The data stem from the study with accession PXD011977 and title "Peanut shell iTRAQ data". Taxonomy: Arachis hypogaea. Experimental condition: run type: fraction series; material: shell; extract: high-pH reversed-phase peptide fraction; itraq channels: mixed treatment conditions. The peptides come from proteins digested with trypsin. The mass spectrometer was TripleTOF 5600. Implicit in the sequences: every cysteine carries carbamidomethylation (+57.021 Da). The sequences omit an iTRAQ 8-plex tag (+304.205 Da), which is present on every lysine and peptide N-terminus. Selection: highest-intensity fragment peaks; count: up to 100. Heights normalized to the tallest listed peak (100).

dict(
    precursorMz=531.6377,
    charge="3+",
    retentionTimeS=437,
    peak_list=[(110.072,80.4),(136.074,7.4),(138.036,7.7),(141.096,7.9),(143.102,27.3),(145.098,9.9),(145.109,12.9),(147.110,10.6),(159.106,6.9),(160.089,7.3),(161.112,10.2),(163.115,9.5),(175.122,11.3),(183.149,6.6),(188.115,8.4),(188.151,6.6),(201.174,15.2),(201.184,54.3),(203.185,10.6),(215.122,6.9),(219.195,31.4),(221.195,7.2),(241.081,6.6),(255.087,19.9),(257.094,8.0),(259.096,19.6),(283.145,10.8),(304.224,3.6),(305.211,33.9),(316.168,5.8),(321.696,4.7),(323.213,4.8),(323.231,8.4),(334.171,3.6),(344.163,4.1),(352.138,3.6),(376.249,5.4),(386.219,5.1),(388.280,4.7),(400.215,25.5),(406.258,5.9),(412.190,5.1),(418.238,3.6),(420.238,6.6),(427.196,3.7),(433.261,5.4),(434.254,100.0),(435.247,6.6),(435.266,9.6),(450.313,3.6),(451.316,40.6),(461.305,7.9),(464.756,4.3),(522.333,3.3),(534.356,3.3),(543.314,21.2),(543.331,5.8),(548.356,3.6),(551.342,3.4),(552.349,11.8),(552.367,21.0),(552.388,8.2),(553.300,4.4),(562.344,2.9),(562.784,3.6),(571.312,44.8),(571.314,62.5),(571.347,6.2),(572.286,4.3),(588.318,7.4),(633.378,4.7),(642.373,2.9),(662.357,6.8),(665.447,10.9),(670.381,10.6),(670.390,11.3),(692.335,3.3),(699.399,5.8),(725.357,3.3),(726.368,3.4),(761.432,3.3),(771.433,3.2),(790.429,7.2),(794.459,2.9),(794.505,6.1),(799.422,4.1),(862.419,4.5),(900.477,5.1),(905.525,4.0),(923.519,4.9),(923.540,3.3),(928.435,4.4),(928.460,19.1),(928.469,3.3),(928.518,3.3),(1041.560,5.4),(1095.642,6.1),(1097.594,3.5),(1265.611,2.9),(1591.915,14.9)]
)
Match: EHVEELTK (near certain, 99%)
Formula: C56[13C]14H117N17[15N]2O22
Precursor error: -7.4 ppm
Explained intensity: 40%
Bond coverage: 7 of 7
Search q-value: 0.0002
Neutral mass: 1591.891 Da
Order not shown by the fragments: none
Peaks accounted for:
451.316 → y1 +K
552.367 → y2 +T
665.447 → y3 +L
794.505 → y4 +E
923.540 → y5 +E
434.254 → b1 +E
571.314 → b2 +H
670.381 → b3 +V
799.422 → b4 +E
400.215 → b4^2
928.469 → b5 +E
1041.560 → b6 +L
534.356 → y2-H2O
905.525 → y5-H2O
553.300 → b2-H2O
406.258 → a1
543.314 → a2
771.433 → a4
900.477 → a5
110.072 → H immonium
305.211 → intact tag